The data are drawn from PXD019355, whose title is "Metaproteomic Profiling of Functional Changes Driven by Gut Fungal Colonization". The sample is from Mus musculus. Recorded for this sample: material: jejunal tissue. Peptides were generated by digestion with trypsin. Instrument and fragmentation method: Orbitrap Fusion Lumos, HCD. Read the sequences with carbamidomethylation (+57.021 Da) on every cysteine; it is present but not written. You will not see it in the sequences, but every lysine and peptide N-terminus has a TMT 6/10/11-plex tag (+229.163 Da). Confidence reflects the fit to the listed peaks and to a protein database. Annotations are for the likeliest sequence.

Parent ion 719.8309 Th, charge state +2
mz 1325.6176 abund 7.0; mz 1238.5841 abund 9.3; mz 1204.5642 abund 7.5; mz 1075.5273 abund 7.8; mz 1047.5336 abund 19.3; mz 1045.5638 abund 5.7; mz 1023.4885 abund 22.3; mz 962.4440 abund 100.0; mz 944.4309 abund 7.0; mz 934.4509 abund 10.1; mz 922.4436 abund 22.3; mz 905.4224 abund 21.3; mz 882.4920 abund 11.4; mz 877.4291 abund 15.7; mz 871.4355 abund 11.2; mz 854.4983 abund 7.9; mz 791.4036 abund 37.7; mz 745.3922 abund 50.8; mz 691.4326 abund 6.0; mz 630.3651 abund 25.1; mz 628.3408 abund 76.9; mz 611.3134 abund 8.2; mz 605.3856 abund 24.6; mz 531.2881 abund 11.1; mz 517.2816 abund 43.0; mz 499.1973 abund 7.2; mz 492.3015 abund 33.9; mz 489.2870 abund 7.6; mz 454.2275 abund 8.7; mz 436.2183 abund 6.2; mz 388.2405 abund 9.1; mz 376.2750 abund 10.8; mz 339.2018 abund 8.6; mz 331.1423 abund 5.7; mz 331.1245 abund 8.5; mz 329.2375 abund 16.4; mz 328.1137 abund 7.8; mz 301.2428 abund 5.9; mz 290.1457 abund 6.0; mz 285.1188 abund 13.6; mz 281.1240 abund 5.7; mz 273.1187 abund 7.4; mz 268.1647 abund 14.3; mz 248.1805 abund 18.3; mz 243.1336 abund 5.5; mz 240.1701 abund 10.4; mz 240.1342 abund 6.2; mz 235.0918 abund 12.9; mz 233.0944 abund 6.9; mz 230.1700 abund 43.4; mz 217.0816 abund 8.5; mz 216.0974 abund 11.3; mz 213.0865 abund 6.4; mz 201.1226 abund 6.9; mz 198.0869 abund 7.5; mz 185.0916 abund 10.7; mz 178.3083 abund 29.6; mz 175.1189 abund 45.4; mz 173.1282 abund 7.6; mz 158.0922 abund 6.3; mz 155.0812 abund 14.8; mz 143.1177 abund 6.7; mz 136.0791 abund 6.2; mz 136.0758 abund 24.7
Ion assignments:
217.08,y(2)-H2O
230.17,cleaved tag
235.09,y(2)
331.14,internal CGI
388.24,b(2)
489.29,a(3)
517.28,b(3)
630.37,b(4)
745.39,b(5)
877.43,a(6)
905.42,b(6)
934.45,a(7)
944.43,b(7)-H2O
962.44,b(7)
1047.53,a(8)
1075.53,b(8)
1204.56,b(9)
Top candidate: GTELDCGIETD [99%]
Mass error: -1.7 ppm; Matched intensity: 38%; Backbone bonds with an ion: 8 of 10; Taxon: Mus musculus; Termini: one end was not made by the enzyme; Order taken from the database: G1-T2, T10-D11